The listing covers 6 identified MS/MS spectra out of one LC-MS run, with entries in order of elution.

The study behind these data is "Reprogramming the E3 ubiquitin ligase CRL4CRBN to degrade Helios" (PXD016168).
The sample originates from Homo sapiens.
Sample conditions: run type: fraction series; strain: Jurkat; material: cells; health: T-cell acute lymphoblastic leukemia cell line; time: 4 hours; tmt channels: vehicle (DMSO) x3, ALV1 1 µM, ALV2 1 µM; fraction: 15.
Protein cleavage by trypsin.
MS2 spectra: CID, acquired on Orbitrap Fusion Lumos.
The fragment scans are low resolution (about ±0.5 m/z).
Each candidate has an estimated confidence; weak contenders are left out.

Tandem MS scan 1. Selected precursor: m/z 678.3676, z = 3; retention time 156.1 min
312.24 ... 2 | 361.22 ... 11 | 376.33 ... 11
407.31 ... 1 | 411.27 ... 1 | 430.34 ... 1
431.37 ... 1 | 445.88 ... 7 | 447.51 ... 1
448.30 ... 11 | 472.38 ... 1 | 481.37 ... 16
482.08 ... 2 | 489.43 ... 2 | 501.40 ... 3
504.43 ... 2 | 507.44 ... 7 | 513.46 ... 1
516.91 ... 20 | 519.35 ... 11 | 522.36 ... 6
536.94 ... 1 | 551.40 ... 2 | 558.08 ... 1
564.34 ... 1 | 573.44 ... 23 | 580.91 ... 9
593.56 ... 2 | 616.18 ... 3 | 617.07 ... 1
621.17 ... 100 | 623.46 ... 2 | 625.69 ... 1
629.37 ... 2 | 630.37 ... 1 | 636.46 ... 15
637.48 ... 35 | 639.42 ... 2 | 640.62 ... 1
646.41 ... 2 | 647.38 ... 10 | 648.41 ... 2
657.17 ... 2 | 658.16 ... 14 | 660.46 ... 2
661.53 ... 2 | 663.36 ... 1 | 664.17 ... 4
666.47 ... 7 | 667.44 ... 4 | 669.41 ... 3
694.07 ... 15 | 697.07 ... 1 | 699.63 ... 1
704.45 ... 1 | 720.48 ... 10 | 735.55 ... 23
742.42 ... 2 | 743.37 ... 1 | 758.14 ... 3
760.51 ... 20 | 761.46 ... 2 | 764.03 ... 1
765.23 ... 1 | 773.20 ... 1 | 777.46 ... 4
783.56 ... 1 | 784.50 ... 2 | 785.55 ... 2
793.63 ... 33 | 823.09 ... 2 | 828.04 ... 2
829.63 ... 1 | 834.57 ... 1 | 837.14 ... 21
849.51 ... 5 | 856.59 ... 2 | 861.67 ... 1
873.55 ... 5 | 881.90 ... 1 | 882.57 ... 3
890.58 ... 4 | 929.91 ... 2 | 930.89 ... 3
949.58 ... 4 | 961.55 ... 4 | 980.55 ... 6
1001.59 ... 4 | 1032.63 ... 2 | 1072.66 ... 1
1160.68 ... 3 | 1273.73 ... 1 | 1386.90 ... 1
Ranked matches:
* [TMT6plex]-YGTPELAAQIIQASGER - very likely, 90%
Molecular formula: C86[13C]4H146N23[15N]O29
Precursor mass error: +0.9 ppm
Taxon: Homo sapiens
Assignments:
361.22,y3
448.30,y4
519.35,y5
647.38,y6
760.51,y7
873.55,y8
1001.59,y9
777.46,b5
890.58,b6
961.55,b7
481.37,b7++
1032.63,b8
516.91,b8++
1160.68,b9
580.91,b9++
637.48,b10++
758.14,b12++
793.63,b13++
837.14,b14++
761.46,y7 isotope

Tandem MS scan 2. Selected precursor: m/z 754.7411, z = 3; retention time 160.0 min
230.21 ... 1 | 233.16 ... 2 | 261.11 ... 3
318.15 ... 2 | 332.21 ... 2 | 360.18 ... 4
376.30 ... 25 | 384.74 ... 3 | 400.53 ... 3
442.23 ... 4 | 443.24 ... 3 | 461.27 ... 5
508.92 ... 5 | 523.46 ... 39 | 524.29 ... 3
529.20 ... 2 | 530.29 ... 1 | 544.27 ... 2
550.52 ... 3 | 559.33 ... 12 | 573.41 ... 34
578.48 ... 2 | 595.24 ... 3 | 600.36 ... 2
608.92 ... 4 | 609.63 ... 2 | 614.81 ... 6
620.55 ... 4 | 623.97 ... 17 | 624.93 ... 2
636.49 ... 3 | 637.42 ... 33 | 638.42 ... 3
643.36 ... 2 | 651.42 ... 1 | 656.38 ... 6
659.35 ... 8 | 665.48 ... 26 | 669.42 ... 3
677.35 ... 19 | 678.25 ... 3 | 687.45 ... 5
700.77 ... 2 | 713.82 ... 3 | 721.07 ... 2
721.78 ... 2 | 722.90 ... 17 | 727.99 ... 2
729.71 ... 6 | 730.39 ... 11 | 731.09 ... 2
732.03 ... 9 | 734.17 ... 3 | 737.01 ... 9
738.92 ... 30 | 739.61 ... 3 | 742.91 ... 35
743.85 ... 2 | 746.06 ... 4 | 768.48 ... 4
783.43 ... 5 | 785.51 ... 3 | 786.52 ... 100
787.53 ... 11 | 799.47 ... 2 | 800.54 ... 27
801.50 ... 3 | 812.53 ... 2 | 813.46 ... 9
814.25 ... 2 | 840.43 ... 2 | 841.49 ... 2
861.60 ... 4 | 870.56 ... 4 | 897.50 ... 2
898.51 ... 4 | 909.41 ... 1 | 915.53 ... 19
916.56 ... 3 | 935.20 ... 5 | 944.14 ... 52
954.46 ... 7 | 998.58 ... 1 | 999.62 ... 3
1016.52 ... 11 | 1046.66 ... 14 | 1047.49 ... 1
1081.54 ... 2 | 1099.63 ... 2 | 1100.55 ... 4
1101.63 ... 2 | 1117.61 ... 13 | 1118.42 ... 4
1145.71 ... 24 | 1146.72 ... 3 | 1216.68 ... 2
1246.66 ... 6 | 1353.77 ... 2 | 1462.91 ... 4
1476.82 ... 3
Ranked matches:
* [TMT6plex]-GIEGTVPYVTTDYNFK[TMT6plex] - near certain, 99%
Molecular formula: C99[13C]8H162N20[15N]2O31
Precursor mass error: +1.3 ppm
Taxon: Homo sapiens
Assignments:
376.30,y1
523.46,y2
637.42,y3
800.54,y4
915.53,y5
1016.52,y6
508.92,y6++
1117.61,y7
559.33,y7++
1216.68,y8
608.92,y8++
1476.82,y10
738.92,y10++
687.45,b5
786.52,b6
1046.66,b8
1145.71,b9
573.41,b9++
1246.66,b10
623.97,b10++
1462.91,b12
732.03,b12++
813.46,b13++
870.56,b14++
944.14,b15++
783.43,y4-NH3
898.51,y5-NH3
999.62,y6-NH3
669.42,b5-H2O
768.48,b6-H2O
665.48,b11-H2O++
722.90,b12-H2O++
524.29,y2 isotope
638.42,y3 isotope
787.53,b6 isotope
801.50,y4 isotope
916.56,y5 isotope
1047.49,b8 isotope
1118.42,y7 isotope
1146.72,b9 isotope

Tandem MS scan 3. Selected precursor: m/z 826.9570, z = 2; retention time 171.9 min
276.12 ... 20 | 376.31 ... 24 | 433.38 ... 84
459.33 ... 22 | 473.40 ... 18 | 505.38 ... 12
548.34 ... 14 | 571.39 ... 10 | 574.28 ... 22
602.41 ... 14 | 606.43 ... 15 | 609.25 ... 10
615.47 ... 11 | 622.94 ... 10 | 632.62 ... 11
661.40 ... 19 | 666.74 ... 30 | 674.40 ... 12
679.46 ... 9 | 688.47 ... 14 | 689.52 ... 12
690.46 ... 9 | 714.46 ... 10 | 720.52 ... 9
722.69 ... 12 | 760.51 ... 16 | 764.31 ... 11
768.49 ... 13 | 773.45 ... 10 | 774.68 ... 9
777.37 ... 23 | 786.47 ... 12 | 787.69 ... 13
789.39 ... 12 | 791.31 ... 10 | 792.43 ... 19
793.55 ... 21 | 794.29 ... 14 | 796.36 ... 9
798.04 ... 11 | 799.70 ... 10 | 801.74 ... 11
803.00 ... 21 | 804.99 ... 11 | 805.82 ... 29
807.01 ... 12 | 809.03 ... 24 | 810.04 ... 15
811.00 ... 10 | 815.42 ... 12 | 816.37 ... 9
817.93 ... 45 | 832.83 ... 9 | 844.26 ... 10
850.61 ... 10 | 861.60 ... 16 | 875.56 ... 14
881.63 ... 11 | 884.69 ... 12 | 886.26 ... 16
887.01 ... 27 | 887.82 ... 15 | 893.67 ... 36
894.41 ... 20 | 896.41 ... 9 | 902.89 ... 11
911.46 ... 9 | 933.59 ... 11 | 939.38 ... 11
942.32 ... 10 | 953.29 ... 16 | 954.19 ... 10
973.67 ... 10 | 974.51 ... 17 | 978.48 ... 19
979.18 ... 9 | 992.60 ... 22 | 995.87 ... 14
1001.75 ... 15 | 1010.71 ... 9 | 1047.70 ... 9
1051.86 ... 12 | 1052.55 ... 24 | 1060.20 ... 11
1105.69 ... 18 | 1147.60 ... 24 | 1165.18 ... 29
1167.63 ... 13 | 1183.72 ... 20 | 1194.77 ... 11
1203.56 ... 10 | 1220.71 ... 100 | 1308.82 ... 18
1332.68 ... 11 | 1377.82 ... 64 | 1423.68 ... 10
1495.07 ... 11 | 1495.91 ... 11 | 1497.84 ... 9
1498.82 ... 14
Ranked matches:
* [TMT6plex]-DGGFWTVIDGK[TMT6plex] - near certain, 99%
Molecular formula: C71[13C]8H119N15[15N]2O21
Precursor mass error: +1.1 ppm
Taxon: Homo sapiens
Assignments:
376.31,y1
433.38,y2
548.34,y3
661.40,y4
760.51,y5
861.60,y6
1047.70,y7
1194.77,y8
1308.82,y10
459.33,b3
606.43,b4
792.43,b5
893.67,b6
992.60,b7
1105.69,b8
1220.71,b9
817.93,precursor-H2O++

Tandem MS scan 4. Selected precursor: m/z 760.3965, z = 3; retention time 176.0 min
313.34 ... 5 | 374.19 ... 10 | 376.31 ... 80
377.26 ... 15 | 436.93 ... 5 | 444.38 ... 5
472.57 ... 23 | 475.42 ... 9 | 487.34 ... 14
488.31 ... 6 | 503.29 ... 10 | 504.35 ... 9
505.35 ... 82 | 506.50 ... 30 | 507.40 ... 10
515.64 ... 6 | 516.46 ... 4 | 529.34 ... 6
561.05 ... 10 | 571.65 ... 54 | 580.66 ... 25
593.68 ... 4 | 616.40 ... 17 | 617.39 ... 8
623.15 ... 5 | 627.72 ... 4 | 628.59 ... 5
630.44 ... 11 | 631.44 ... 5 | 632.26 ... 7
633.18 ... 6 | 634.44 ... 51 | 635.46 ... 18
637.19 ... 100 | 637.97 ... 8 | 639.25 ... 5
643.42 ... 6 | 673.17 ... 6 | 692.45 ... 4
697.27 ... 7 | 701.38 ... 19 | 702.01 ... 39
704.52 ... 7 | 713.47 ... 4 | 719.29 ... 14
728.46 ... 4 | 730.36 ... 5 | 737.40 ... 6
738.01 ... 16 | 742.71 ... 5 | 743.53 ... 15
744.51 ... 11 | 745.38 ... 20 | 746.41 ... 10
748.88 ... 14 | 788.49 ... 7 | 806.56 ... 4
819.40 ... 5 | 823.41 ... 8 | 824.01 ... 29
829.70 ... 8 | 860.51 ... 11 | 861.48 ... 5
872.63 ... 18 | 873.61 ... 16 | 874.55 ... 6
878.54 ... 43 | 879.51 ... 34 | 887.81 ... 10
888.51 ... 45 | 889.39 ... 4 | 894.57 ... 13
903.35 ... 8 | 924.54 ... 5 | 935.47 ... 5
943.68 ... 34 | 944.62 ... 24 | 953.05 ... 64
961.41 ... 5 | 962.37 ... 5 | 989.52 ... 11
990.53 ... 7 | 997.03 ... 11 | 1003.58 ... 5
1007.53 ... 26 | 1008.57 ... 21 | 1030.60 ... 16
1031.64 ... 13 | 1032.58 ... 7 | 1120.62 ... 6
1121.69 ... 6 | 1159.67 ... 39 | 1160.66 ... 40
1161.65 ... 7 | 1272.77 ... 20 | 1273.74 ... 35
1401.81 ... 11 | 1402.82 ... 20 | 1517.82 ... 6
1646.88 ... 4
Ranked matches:
* [TMT6plex]-LTWLEASEIEDEEEK[TMT6plex] - near certain, 99%
Molecular formula: C95[13C]8H161N19[15N]2O36
Precursor mass error: +2.4 ppm
Taxon: Homo sapiens
Assignments:
376.31,y1
505.35,y2
634.44,y3
878.54,y5
1007.53,y6
1120.62,y7
561.05,y7++
704.52,y10++
444.38,b2
630.44,b3
743.53,b4
872.63,b5
472.57,b6++
1030.60,b7
1159.67,b8
580.66,b8++
1272.77,b9
637.19,b9++
1401.81,b10
701.38,b10++
823.41,b12++
887.81,b13++
487.34,y2-H2O
745.38,y4-H2O
860.51,y5-H2O
989.52,y6-H2O
571.65,b8-H2O++
692.45,b10-H2O++
616.40,y3-H2O or y8-H2O++
943.68,b6 or b14-H2O++
377.26,y1 isotope
506.50,y2 isotope
631.44,b3 isotope
635.46,y3 isotope
1008.57,y6 isotope
1031.64,b7 isotope

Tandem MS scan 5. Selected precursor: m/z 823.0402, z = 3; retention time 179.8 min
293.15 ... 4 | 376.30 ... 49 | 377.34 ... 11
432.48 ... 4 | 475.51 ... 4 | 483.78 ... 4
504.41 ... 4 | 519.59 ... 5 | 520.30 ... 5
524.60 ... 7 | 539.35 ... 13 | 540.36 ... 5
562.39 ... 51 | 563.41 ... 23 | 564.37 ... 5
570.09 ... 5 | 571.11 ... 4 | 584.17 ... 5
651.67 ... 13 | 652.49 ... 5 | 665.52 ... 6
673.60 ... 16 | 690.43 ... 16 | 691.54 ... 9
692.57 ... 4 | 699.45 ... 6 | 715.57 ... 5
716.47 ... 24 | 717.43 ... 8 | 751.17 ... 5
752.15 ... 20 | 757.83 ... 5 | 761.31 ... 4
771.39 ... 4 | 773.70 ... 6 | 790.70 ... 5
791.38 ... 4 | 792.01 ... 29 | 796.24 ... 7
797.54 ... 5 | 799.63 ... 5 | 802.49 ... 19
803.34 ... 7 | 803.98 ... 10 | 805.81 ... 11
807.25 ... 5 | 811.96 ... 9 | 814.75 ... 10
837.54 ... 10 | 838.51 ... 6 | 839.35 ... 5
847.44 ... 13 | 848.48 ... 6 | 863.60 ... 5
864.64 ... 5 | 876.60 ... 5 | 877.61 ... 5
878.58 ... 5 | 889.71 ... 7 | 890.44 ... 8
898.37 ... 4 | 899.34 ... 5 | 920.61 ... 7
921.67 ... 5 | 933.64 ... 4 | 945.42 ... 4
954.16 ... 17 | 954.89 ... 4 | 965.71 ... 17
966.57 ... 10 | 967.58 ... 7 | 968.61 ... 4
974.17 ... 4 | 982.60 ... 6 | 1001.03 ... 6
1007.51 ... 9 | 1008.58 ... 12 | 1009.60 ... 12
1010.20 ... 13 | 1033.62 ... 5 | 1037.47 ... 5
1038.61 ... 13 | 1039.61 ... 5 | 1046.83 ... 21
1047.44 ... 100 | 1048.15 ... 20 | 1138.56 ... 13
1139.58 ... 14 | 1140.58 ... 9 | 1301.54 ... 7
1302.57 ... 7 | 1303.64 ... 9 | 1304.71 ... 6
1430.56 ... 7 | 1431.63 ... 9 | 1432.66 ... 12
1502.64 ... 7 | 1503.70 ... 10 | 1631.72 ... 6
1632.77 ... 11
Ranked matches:
* [TMT6plex]-EEDIMC[Carbamidomethyl]MYEAEM[Oxidation]QWK[TMT6plex] - near certain, 99%
Molecular formula: C100[13C]8H165N21[15N]2O34S4
Precursor mass error: +0.3 ppm
Taxon: Homo sapiens
Assignments:
376.30,y1
562.39,y2
690.43,y3
837.54,y4
483.78,y5++
665.52,y8++
876.60,y11++
716.47,b4
847.44,b5
1007.51,b6
1138.56,b7
1301.54,b8
651.67,b8++
1430.56,b9
377.34,y1 isotope
563.41,y2 isotope
691.54,y3 isotope
717.43,b4 isotope
838.51,y4 isotope
848.48,b5 isotope
1302.57,b8 isotope

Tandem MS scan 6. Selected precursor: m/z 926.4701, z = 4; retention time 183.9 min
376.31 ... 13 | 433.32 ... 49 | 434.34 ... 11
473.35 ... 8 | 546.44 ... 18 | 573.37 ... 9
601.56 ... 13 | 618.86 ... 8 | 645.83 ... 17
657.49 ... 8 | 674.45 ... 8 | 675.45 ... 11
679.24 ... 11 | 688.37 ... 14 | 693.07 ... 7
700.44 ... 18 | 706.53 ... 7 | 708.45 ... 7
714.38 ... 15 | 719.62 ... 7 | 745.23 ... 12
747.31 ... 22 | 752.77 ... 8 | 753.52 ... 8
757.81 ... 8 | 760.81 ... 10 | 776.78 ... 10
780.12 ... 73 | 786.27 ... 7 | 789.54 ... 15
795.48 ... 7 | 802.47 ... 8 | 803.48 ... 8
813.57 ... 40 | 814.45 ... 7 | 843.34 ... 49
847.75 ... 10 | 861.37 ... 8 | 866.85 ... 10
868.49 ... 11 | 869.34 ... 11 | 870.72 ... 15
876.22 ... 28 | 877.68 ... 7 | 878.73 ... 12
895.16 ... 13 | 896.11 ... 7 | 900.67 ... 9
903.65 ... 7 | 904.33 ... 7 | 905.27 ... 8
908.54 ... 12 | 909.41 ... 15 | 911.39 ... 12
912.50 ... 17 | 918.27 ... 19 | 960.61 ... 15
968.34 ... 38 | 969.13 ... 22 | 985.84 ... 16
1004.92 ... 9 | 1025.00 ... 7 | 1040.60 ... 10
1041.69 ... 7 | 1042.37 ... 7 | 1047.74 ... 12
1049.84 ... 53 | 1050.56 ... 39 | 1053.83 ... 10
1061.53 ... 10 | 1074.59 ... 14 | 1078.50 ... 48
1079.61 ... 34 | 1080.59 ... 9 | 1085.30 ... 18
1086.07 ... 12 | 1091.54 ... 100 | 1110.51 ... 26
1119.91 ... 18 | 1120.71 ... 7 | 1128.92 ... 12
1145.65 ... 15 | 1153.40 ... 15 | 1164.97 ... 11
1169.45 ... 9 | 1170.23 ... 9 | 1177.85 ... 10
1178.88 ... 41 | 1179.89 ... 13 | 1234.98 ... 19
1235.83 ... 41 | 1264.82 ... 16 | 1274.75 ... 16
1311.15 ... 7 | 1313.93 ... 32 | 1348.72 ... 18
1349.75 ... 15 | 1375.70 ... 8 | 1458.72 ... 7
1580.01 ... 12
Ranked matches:
* [TMT6plex]-NASGQTHYLSLSGFELYGTVNGVC[Carbamidomethyl]EDQLGK[TMT6plex] - near certain, 98%
Molecular formula: C156[13C]8H254N40[15N]2O53S
Precursor mass error: +3.0 ppm
Taxon: Homo sapiens
Assignments:
376.31,y1
433.32,y2
546.44,y3
674.45,y4
789.54,y5
1078.50,y7
1348.72,y10
803.48,y13++
1458.72,y24++
601.56,b9++
745.23,b12++
911.39,b15++
968.34,b16++
1049.84,b17++
1128.92,b19++
657.49,y4-NH3
1061.53,y7-NH3
908.54,b7-NH3
434.34,y2 isotope
1349.75,y10 isotope